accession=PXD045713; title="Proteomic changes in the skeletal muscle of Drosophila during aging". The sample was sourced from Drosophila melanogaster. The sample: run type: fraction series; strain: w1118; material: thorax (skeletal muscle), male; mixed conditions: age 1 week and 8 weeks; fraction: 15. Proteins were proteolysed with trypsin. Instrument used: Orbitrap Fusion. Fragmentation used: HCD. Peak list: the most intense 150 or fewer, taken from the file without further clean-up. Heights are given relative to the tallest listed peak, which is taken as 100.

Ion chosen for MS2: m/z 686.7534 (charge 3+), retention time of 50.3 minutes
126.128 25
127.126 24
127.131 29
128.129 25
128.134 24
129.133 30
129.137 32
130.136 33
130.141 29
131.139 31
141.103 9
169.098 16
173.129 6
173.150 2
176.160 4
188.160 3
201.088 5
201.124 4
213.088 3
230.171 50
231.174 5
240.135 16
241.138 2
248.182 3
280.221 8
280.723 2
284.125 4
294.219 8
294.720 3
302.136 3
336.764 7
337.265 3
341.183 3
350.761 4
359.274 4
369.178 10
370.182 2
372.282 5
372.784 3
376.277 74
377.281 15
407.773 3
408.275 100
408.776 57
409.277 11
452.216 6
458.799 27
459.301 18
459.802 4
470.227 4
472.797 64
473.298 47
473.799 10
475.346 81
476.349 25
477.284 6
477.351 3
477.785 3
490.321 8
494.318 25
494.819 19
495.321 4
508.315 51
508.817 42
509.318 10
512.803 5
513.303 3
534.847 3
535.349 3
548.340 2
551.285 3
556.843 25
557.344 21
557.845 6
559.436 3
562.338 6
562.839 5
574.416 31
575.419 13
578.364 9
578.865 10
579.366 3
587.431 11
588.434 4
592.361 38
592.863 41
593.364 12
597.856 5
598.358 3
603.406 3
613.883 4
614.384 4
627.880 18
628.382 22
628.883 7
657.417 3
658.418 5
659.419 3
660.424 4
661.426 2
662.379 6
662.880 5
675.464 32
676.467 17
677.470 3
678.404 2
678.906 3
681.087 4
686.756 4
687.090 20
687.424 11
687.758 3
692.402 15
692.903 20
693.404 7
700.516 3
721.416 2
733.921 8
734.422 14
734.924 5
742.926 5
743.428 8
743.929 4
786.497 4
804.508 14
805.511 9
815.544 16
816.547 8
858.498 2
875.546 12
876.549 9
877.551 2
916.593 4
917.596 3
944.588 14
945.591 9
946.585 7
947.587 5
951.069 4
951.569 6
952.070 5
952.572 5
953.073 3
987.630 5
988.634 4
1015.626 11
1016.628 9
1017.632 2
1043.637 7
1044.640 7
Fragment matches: 126.13 [tag reporter] | 127.13 [tag reporter] | 127.13 [tag reporter] | 128.13 [tag reporter] | 128.13 [tag reporter] | 129.13 [tag reporter] | 129.14 [tag reporter] | 130.14 [tag reporter] | 130.14 [tag reporter] | 131.14 [tag reporter] | 141.10 [internal-AP-CO] | 169.10 [internal-AP] | 173.13 [internal-TV-CO] | 201.09 [internal-EA] | 201.12 [internal-TV] | 230.17 [whole tag] | 231.17 [whole tag 13C] | 240.14 [internal-APA] | 241.14 [internal-APA 13C] | 284.13 [internal-AET-H2O] | 294.22 [b1++] | 294.72 [b1++ 13C] | 302.14 [internal-AET] | 350.76 [b2++] | 369.18 [internal-EAPA] | 370.18 [internal-EAPA 13C] | 376.28 [y1+] | 377.28 [y1+ 13C] | 408.28 [b3++] | 408.78 [b3++ 13C] | 409.28 [b3++ 13C2] | 470.23 [internal-PAAET] | 472.80 [b4++] | 473.30 [b4++ 13C] | 473.80 [b4++ 13C2] | 475.35 [y2+] | 476.35 [y2+ 13C] | 477.35 [y2+ 13C2] | 508.32 [b5++] | 508.82 [b5++ 13C] | 509.32 [b5++ 13C2] | 556.84 [b6++] | 557.34 [b6++ 13C] | 557.85 [b6++ 13C2] | 559.44 [a1+] | 574.42 [y3+] | 575.42 [y3+ 13C] | 587.43 [b1+] | 588.43 [b1+ 13C] | 592.36 [b7++] | 592.86 [b7++ 13C] | 593.36 [b7++ 13C2] | 627.88 [b8++] | 628.38 [b8++ 13C] | 628.88 [b8++ 13C2] | 675.46 [y4+] | 676.47 [y4+ 13C] | 677.47 [y4+ 13C2] | 681.09 [precursor-NH3+++] | 686.76 [precursor+++] | 692.40 [b9++] | 692.90 [b9++ 13C] | 693.40 [b9++ 13C2] | 700.52 [b2+] | 733.92 [b10-H2O++] | 734.42 [b10-H2O++ 13C] | 734.92 [b10-H2O++ 13C2] | 742.93 [b10++] | 786.50 [y5-H2O+] | 804.51 [y5+] | 805.51 [y5+ 13C] | 815.54 [b3+] | 816.55 [b3+ 13C] | 875.55 [y6+] | 876.55 [y6+ 13C] | 877.55 [y6+ 13C2] | 916.59 [a4+] | 917.60 [a4+ 13C] | 944.59 [b4+] | 945.59 [b4+ 13C] | 987.63 [a5+] | 988.63 [a5+ 13C] | 1015.63 [b5+] | 1016.63 [b5+ 13C] | 1017.63 [b5+ 13C2] | 1043.64 [y8+] | 1044.64 [y8+ 13C]
Top candidate: (+229.16)-K(+229.16)IDEAPAAETVVK(+229.16) (very high)
Modifications: a TMT 6/10/11-plex tag on the N-terminus, a TMT 6/10/11-plex tag on K1 and a TMT 6/10/11-plex tag on K13
Intensity explained: 81%
Cleavages seen: 12 of 12
Protein: Protein bangles and beads (bnb, P29746)
Protein's organism: Drosophila melanogaster
Order not shown by the fragments: none